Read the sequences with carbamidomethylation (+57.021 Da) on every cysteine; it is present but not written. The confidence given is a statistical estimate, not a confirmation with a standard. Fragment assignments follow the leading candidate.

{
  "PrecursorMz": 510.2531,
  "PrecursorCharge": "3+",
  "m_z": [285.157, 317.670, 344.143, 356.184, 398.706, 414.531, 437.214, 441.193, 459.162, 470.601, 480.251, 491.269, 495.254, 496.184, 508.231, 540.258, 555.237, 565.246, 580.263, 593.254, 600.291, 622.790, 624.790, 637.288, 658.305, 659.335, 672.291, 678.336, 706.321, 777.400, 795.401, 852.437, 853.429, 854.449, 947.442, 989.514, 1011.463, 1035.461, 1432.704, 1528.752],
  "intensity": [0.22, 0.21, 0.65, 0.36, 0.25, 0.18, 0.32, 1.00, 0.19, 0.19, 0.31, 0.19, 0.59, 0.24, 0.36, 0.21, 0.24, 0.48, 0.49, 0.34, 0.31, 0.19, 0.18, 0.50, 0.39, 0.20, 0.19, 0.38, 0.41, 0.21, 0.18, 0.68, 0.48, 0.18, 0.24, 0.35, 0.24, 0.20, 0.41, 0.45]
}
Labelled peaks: 795.401 [y6]; 852.437 [y7 +G]; 989.514 [y8 +H]; 495.254 [y8++]; 441.193 [b4]; 540.258 [b5 +V]; 777.400 [y6-H2O]; 600.291 [y10-H2O++]; 1528.752 [precursor]; 344.143 [internal-DVE]
Ranked matches:
- PDVEVHGPDWHLK	tentative

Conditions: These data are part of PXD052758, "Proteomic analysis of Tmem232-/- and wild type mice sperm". Species sampled: Mus musculus. The study asks how loss of the transmembrane protein TMEM232 causes immotile, malformed sperm and male infertility in mice. Sperm from caudal epididymides of three Tmem232 knockout and three wild-type adult mice were compared by TMT-labelled quantitative proteomics. The sample: material: sperm from caudal epididymis; time: 8 weeks old; multiplexed genotypes: Tmem232 knockout and wild type. Protein digestion was performed with trypsin. Data were collected on timsTOF Pro. Fragment peaks have been charge-reduced to 1+ wherever their charge could be determined.